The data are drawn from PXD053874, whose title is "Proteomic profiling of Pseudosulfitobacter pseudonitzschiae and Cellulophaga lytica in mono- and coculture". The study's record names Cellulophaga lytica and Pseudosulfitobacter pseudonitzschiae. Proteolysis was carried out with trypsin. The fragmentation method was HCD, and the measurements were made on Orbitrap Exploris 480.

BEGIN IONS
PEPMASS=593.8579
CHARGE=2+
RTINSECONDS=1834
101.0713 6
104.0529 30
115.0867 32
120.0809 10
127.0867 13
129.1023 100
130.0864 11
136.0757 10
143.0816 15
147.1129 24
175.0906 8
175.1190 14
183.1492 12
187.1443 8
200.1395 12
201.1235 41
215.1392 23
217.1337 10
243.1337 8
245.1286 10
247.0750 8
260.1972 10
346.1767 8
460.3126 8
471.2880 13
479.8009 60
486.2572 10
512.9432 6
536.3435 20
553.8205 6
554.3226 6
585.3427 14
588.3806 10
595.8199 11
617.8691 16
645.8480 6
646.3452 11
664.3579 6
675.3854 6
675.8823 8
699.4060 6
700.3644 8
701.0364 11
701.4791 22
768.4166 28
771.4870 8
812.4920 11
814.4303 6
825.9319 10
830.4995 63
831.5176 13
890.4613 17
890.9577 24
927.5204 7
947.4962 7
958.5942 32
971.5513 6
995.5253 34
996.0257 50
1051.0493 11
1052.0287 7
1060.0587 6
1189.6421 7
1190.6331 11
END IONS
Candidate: DIKEIQSLIK
Match probability: 99%
Also possible: -
Modified residues: none | Molecular formula: C53H95N13O17 | Calculated monoisotopic mass: 1185.6969 Da | Error: +3.7 ppm | From protein: Biotin carboxyl carrier protein of acetyl-CoA carboxylase (Celly_1267, F0RGR6) | Position in protein: 2-11 | Order not fixed by the main ion series: I5-Q6
Peak assignments:
147.1129 → y(1)+ +K
260.1972 → y(2)+ +I
460.3126 → y(4)+ +SL
830.4995 → y(7)+ +EIQ
958.5942 → y(8)+ +K
479.8009 → y(8)++
536.3435 → y(9)++ +I
486.2572 → b(4)+
814.4303 → b(7)+ +IQS
927.5204 → b(8)+ +L
129.1023 → y(1)-H2O+
130.0864 → y(1)-NH3+
812.4920 → y(7)-H2O+
471.2880 → y(8)-NH3++
201.1235 → a(2)+
585.3427 → precursor-NH3++
101.0713 → Q immonium